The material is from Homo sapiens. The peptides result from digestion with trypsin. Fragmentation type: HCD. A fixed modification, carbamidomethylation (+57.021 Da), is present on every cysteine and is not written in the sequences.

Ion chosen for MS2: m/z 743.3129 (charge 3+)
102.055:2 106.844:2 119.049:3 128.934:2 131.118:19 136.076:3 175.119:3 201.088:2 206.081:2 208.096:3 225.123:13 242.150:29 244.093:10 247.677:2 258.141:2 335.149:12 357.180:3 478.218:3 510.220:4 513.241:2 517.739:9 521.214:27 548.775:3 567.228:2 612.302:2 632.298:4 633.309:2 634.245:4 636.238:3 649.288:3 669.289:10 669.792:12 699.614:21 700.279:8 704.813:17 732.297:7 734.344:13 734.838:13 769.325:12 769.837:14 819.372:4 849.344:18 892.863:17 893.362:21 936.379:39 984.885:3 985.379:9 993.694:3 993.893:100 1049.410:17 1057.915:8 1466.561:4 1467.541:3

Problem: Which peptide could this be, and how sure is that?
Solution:
1. IQDSSCEASSELREN[Deamidated]GECR, 99%

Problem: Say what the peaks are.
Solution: imm E 102.06; y1 175.12; internal EA 201.09; b2-NH3 225.12; b2 242.15; internal QD 244.09; y2 335.15; b3 357.18; y8++ 517.74; y4 521.21; y5 636.24; y11++ 669.29; y11++ isotope 669.79; y12++ 704.81; y13++ 769.33; y14++ 849.34; y15++ 892.86; y15++ isotope 893.36; y16++ 936.38; y17-H2O++ 984.89; y17-NH3++ 985.38; y17++ 993.89; y18-NH3++ 1049.41; y18++ 1057.92

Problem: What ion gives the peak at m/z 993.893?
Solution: You are looking at y17++ at m/z 993.893, which corresponds to the last 17 residues (DSSCEASSELRENGECR), charge 2+.

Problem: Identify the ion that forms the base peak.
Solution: m/z: 993.893 | Ion: y17++ | Description: the last 17 residues (DSSCEASSELRENGECR), charge 2+

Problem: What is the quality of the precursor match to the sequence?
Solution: Calculated m/z: 743.3112; error: +2.3 ppm.

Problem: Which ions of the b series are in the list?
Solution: b2 and b3.